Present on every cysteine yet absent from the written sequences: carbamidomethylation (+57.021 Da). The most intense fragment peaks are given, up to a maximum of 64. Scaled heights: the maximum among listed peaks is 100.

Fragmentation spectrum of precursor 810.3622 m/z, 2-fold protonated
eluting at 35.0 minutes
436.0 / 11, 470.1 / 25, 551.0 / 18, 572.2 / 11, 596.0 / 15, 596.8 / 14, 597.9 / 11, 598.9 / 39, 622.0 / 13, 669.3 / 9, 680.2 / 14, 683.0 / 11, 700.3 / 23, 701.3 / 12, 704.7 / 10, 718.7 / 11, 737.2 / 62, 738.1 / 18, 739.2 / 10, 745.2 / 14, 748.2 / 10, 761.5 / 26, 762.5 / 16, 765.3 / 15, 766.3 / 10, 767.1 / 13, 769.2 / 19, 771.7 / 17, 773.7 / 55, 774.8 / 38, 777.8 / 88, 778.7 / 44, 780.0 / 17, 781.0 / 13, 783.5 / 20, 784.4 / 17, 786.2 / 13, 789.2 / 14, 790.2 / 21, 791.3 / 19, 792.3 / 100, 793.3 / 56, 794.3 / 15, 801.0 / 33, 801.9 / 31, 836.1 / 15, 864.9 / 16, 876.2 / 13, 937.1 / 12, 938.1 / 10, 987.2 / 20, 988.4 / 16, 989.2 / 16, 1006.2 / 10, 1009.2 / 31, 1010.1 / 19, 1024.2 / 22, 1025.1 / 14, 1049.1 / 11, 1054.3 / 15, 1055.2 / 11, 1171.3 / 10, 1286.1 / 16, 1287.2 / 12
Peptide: GYIDM[+15.9949]STVDADTSTK - confident, 99%
Modified residues: oxidation on M5
Calculated mass: 1618.7032 Da
Precursor mass error: +4.1 ppm
Bonds covered: 9 of 14
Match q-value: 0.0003
Peak identities: 436.0 is y_4, 551.0 is y_5, 596.0 is b_5, 622.0 is y_6, 683.0 is b_6, 700.3 is y_13²⁺, 737.2 is y_7, 738.1 is y_7+i, 801.0 is p-H2O²⁺, 836.1 is y_8, 937.1 is y_9, 1024.2 is y_10, 1025.1 is y_10+i, 1171.3 is y_11

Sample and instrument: The protein sample was treated with trypsin for digestion. Precursors were fragmented using CID. MS2 resolution: low (0.5 m/z tolerance).